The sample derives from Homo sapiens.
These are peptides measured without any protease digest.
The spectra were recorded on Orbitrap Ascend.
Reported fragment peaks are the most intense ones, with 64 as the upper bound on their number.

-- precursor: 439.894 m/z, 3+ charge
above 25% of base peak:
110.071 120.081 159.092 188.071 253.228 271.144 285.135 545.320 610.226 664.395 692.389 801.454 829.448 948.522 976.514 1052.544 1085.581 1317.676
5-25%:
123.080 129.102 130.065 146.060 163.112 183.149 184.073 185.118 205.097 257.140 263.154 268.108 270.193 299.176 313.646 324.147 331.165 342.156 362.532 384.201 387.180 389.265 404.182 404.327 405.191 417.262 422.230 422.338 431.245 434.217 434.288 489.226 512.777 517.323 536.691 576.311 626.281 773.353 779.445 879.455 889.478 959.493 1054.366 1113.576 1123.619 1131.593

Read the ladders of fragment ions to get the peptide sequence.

The precursor is at m/z 439.894, its charge is 3+, and its neutral mass is 1316.660 Da.

y ions, from the C-terminus, starting at water plus a proton (19.018):
y1 205.097: +186.079 = W
y2 342.156: +137.059 = H
y3 489.226: +147.070 = F
y4 626.281: +137.055 = H
y5 773.353: +147.072 = F
From the last y ion to the whole peptide (MH+): 544.31 = a stretch that the mass alone does not identify

Reading the b ions from the N-terminus, with a proton (1.007) as the start:
b2 270.193: +269.186 = a gap that may be L/I + R (this step gives no order)
b3 417.262: +147.069 = F
b4 545.320: +128.058 = Q
b5 692.389: +147.069 = F
b6 829.448: +137.059 = H
b7 976.514: +147.066 = F
b8 1113.576: +137.062 = H
Step from the last b ion to MH+ less water: 186.08 = W

So far the sequence reads <gap 269.186>FQFHFHW, with masses in place of the unread parts.

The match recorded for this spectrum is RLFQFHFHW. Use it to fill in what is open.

RL weighs 269.185, for the gap of 269.186.
Its calculated mass is 1316.657 Da, and the precursor gives 1316.660.

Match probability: 99%
Assigned peaks: [(110.071, "imm H"), (120.081, "imm F"), (159.092, "imm W"), (205.097, "y1"), (270.193, "b2"), (313.646, "y4^2"), (324.147, "y2-H2O"), (342.156, "y2"), (387.180, "y5^2"), (389.265, "a3"), (417.262, "b3"), (434.217, "parent-NH3^3"), (489.226, "y3"), (517.323, "a4"), (545.320, "b4"), (626.281, "y4"), (664.395, "a5"), (692.389, "b5"), (773.353, "y5"), (801.454, "a6"), (829.448, "b6"), (948.522, "a7"), (959.493, "b7-NH3"), (976.514, "b7"), (1085.581, "a8"), (1113.576, "b8")]